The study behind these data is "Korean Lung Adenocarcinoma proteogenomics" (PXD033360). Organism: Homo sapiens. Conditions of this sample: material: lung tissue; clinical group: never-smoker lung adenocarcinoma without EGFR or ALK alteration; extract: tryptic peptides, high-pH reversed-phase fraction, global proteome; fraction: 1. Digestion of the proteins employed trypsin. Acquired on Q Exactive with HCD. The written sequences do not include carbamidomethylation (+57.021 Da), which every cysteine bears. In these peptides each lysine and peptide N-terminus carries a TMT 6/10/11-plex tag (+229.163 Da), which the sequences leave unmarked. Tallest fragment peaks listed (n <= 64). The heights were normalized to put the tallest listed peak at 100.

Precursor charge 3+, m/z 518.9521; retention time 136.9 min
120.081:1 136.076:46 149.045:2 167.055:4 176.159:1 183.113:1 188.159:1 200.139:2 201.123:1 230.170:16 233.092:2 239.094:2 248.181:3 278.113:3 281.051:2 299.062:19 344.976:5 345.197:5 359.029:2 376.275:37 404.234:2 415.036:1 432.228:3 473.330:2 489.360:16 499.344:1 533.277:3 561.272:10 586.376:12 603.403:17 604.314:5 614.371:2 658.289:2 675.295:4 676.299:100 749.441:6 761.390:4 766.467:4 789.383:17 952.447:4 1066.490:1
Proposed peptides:
1. DSEDIYNLK (confidence 0.99)
Mods: only the fixed ones; Mass error: +0.1 ppm
Peak labels:
ion	m/z
imm. Y	136.076
tag ion	230.170
int(YN)	278.113
b1	345.197
y1	376.275
a2	404.234
b2	432.228
y2	489.360
a3	533.277
b3	561.272
y3-NH3	586.376
y3	603.403
b4-H2O	658.289
b4	676.299
y4-NH3	749.441
a5	761.390
y4	766.467
b5	789.383
b6	952.447
b7	1066.490